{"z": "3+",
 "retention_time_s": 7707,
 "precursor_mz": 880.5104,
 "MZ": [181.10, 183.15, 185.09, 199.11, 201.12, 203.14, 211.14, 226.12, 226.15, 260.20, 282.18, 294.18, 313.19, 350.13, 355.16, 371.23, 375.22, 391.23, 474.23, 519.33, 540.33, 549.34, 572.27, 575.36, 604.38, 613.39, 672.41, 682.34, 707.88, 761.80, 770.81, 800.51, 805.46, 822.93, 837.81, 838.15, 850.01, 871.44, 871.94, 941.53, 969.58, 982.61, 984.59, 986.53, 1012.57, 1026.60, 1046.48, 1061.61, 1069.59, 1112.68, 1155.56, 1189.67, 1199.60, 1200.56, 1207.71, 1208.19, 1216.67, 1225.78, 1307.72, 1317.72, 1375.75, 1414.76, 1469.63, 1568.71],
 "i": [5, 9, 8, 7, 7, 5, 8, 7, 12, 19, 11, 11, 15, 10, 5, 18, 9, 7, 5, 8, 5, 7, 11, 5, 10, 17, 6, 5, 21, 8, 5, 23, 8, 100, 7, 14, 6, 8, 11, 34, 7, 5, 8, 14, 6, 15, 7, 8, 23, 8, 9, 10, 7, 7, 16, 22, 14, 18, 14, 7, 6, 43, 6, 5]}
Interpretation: KPPPVPALPSKLPTFGAPEQLVDLK (99%)
PTMs: none | Formula: C125H203N29O33 | Precursor error: -0.2 ppm | Bond coverage: 14 of 24 | Source protein: E3 ubiquitin/ISG15 ligase TRIM25 (TRIM25, Q14258) | Position in protein: 392-416 | Taxon: Homo sapiens | Neutral mass: 2638.509 Da | Order not shown by the fragments: P3-V5, P6-L8, P9-S10, P18-V22, L24-K25
Ions assigned:
ion	m/z
internal-GAP	226.12
b2	226.15
y2	260.20
internal-PAL	282.18
internal-PPV	294.18
internal-PSK	313.19
internal-PEQ	355.16
y3	375.22
internal-PPPV	391.23
internal-PTFGA	474.23
b5	519.33
internal-PPVPAL	575.36
b12-H2O++	604.38
b12++	613.39
internal-PEQLVD	682.34
y13++	707.88
b8	800.51
b16-H2O++	805.46
y24+++	837.81
y24+++ iso1	838.15
b17++	850.01
y8	941.53
b10	984.59
y9	1012.57
y10	1069.59
b11	1112.68
y11	1216.67
b12	1225.78
y12	1317.72
y13	1414.76

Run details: Species in the dataset: Homo sapiens and Mus musculus. The proteins had been digested by trypsin. Measurements were performed with Q Exactive as the instrument.